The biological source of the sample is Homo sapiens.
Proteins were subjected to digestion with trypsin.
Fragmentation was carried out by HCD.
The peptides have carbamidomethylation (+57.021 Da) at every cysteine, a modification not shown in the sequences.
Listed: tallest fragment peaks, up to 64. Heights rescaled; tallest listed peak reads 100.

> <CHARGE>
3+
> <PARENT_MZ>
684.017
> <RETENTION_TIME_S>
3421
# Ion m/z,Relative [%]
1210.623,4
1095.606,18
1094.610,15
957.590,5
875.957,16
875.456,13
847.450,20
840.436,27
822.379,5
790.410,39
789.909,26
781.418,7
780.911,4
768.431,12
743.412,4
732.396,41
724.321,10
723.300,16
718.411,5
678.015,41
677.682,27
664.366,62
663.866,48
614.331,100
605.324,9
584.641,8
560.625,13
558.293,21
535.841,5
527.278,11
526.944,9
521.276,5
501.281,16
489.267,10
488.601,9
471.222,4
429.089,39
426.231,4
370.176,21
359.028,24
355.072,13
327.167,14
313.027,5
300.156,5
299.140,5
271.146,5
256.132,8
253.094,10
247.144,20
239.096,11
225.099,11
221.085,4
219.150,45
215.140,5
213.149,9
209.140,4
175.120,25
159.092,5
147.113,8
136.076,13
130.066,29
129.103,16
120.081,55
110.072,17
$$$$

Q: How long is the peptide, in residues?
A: 17 residues long.

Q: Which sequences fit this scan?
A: LWATN(+0.98)HVPEMVRPTLER - highly likely

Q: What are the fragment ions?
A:
| m/z | ion |
|---|---|
| 110.072 | imm(H) |
| 159.092 | imm(W) |
| 175.120 | y1 |
| 501.281 | y8 2+ |
| 560.625 | y14 3+ |
| 605.324 | y10-H2O 2+ |
| 614.331 | y10 2+ |
| 663.866 | y11 2+ |
| 664.366 | y11 2+ 13C |
| 678.015 | prec-H2O 3+ |
| 732.396 | y12 2+ |
| 780.911 | y13-H2O 2+ |
| 781.418 | y13-H2O 2+ 13C |
| 789.909 | y13 2+ |
| 790.410 | y13 2+ 13C |
| 840.436 | y14 2+ |
| 875.957 | y15 2+ |
| 1210.623 | y10-NH3 |